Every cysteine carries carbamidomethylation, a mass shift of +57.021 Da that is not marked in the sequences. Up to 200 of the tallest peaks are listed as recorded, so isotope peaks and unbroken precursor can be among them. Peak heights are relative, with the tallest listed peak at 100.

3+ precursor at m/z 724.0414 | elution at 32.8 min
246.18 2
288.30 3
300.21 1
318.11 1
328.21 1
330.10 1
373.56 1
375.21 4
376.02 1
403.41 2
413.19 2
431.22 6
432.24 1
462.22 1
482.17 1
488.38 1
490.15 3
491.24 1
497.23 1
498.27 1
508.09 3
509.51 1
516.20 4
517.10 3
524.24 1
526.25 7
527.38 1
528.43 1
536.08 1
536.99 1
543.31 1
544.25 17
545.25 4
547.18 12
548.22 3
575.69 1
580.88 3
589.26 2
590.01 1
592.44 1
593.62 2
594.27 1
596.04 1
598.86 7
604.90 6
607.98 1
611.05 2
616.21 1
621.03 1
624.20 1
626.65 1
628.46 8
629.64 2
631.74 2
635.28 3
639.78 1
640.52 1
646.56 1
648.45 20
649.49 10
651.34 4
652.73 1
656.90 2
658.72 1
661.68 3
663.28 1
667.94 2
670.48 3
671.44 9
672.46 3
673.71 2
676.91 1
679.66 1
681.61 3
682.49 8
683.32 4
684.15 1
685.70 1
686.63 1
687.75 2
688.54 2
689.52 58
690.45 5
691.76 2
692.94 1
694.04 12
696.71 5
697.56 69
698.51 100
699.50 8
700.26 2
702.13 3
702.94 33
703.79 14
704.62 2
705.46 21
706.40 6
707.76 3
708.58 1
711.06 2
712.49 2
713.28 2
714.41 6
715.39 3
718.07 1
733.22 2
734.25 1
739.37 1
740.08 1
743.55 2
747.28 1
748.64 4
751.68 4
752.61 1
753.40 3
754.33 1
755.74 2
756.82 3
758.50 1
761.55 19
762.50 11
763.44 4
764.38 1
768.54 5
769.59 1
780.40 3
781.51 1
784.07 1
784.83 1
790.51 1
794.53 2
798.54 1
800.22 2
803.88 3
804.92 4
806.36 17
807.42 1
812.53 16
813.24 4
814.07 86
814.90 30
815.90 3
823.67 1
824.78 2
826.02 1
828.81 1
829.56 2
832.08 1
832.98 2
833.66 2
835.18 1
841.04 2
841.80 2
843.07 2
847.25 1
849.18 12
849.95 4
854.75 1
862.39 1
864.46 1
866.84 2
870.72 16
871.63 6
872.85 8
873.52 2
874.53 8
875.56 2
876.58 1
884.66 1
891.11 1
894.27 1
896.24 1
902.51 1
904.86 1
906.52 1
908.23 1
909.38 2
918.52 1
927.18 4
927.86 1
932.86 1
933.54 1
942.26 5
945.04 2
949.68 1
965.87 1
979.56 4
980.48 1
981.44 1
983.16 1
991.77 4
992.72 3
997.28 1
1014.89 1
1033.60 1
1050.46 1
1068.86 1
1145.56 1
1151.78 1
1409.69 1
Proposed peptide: TSELIPMCHNILITGSDLR (prob. 99%)
Error: +4.7 ppm
Intensity explained: 28%
Cleavages seen: 10 of 18
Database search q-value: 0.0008
Precursor neutral mass: 2169.102 Da
Fragment assignments: 288.30 (y2), 490.15 (y4), 547.18 (y5), 648.45 (y6), 761.55 (y7), 874.53 (y8), 814.07 (y14^2+), 870.72 (y15^2+), 927.18 (y16^2+), 991.77 (y17^2+), 431.22 (b4), 544.25 (b5), 705.46 (b12^2+), 812.53 (b14^2+), 841.04 (b15^2+), 413.19 (b4-18), 432.24 (b4 isotope), 491.24 (y4 isotope), 545.25 (b5 isotope), 548.22 (y5 isotope), 649.49 (y6 isotope), 762.50 (y7 isotope), 875.56 (y8 isotope)

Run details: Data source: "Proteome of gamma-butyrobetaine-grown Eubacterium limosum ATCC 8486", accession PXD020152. Biological source: Eubacterium limosum. Proteome of Eubacterium limosum grown on gamma-butyrobetaine to identify enzymes for its demethylation. Four biological replicate cultures were analyzed; comparison to lactate-grown cells comes from earlier datasets. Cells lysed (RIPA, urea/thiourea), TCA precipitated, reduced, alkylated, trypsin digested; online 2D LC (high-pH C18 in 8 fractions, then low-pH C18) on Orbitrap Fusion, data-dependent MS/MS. Sample conditions: strain: ATCC 8486; genome: CP019962.1; material: cells; treatment: gamma-butyrobetaine as growth substrate; dose: 50 mM; medium: defined anaerobic low salt medium. Enzyme: trypsin. Note that the instrument was Orbitrap Fusion. Fragment tolerance: 0.5 m/z.